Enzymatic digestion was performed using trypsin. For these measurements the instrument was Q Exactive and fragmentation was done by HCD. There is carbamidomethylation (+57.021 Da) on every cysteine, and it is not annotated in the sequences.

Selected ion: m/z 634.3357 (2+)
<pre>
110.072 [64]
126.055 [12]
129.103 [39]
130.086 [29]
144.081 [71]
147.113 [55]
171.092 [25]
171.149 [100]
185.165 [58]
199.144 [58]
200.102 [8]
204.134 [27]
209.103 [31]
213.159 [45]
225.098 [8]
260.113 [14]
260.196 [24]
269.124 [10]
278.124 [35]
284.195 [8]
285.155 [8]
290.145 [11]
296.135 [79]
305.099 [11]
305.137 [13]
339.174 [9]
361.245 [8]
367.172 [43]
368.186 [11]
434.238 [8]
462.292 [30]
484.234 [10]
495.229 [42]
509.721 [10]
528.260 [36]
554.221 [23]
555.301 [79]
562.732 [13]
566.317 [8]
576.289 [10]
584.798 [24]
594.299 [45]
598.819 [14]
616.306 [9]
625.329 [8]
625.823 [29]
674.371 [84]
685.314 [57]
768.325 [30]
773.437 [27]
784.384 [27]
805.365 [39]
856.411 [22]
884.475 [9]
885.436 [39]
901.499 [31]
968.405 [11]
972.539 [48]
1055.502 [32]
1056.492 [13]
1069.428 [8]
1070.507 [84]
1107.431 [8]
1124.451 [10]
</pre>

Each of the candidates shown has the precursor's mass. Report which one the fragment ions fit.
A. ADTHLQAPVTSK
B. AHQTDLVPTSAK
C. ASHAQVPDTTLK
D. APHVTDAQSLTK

ASHAQVPDTTLK, option C.

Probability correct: 99%
Assignments: 147.113: y(1), 260.196: y(2), 361.245: y(3), 462.292: y(4), 674.371: y(6), 773.437: y(7), 901.499: y(8), 972.539: y(9), 555.301: y(10)++, 598.819: y(11)++, 296.135: b(3), 367.172: b(4), 495.229: b(5), 594.299: b(6), 129.103: y(1)-H2O, 130.086: y(1)-NH3, 884.475: y(8)-NH3, 278.124: b(3)-H2O, 576.289: b(6)-H2O, 625.329: p-H2O++, 625.823: p-NH3++, 200.102: internal-AQ, 209.103: internal-HA, 225.098: internal-SH, 110.072: immonium H
Another precursor seems to contribute: VVGQTVGGSSSYK (2+), giving 199.144: b(2), 685.314: y(7), 784.384: y(8), 885.436: y(9), 1070.507: y(11)